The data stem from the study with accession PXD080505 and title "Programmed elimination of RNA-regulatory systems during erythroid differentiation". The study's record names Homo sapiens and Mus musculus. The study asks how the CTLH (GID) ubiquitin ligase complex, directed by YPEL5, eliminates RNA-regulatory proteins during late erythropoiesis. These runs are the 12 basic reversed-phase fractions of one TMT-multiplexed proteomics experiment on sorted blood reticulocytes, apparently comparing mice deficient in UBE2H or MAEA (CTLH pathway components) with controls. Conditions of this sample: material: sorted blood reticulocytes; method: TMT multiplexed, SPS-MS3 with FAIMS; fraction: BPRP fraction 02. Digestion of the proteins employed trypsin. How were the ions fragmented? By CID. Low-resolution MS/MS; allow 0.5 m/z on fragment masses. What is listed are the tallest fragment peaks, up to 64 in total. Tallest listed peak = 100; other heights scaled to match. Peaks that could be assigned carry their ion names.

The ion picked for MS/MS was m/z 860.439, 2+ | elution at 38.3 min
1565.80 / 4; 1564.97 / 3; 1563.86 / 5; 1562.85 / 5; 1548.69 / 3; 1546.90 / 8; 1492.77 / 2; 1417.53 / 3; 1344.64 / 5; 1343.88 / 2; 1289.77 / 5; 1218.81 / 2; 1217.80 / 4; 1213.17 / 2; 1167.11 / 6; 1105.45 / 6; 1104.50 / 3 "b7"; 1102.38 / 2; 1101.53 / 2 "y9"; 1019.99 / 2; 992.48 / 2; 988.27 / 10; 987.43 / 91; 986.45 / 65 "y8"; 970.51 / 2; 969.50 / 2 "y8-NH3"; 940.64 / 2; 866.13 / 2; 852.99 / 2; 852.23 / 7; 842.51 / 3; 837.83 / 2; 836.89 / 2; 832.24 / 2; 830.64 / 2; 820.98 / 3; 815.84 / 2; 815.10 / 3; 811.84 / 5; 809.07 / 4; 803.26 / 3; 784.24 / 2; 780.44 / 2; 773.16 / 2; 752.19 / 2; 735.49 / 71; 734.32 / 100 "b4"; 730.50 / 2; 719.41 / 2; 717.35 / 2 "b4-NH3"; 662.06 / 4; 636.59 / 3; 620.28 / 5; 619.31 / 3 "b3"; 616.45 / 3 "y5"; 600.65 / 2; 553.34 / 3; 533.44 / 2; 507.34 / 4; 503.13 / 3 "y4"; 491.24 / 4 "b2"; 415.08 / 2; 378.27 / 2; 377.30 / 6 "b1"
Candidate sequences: {"[+229.1629]-FNQDPC[+57.0215]ILAQER": 0.98}
Calculated monoisotopic mass: 1718.8613 Da
Share of listed intensity explained: 37%
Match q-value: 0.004
Source protein: Isoform 2 of Butyrophilin-like protein 10 (Btnl10, Q9JK39-2)
Residues: 339-350
Taxon: Mus musculus
Precursor neutral mass: 1718.863 Da
Order not shown by the fragments: P5-I7, A9-R12